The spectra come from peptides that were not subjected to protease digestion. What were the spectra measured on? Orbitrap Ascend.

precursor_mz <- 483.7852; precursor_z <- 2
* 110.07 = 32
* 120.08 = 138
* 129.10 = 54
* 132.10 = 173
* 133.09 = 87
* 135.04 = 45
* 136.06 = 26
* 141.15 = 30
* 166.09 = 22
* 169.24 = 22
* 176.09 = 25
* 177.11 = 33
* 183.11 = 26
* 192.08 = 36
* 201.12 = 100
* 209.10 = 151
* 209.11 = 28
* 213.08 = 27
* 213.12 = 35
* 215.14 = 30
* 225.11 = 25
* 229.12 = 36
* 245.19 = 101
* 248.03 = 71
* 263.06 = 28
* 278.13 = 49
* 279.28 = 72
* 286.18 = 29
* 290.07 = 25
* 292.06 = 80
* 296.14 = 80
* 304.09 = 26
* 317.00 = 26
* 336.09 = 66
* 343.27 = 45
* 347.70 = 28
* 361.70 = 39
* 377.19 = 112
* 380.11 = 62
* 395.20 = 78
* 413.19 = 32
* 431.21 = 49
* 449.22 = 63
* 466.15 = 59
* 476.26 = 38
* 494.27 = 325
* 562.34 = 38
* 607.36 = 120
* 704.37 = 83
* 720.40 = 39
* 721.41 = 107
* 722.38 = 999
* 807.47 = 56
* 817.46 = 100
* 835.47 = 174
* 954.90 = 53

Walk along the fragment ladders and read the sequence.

Charge 2+ and m/z 483.7852 put the neutral mass of the precursor at 965.556 Da.

b series, N-terminal residue first, counted from a proton (1.007):
b2 209.10: +208.09 = a gap (could be A + H, in either order)
b3 296.14: +87.04 = S
b4 395.20: +99.06 = V
b5 494.27: +99.07 = V
b6 607.36: +113.09 = L/I
b7 722.38: +115.02 = D
b8 835.47: +113.09 = L/I
Whole peptide (MH+, less water) minus the last b ion: 113.08 = L/I

Together the steps give <gap 208.09>SVVLDLL, with each open stretch written as its mass. Mass does not tell L from I, so L stands for either.

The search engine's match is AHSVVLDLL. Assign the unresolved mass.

AH accounts for the 208.09 gap (calc. 208.096).
The peptide's calculated mass is 965.555 Da.

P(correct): 99%
Assignments:
| m/z | ion |
|---|---|
| 132.10 | y1 |
| 245.19 | y2 |
| 209.10 | b2 |
| 296.14 | b3 |
| 395.20 | b4 |
| 494.27 | b5 |
| 607.36 | b6 |
| 722.38 | b7 |
| 361.70 | b7++ |
| 835.47 | b8 |
| 278.13 | b3-H2O |
| 377.19 | b4-H2O |
| 476.26 | b5-H2O |
| 704.37 | b7-H2O |
| 817.46 | b8-H2O |
| 807.47 | a8 |
| 201.12 | LD-CO internal |
| 229.12 | LD internal |
| 286.18 | SVV internal |
| 110.07 | imm H |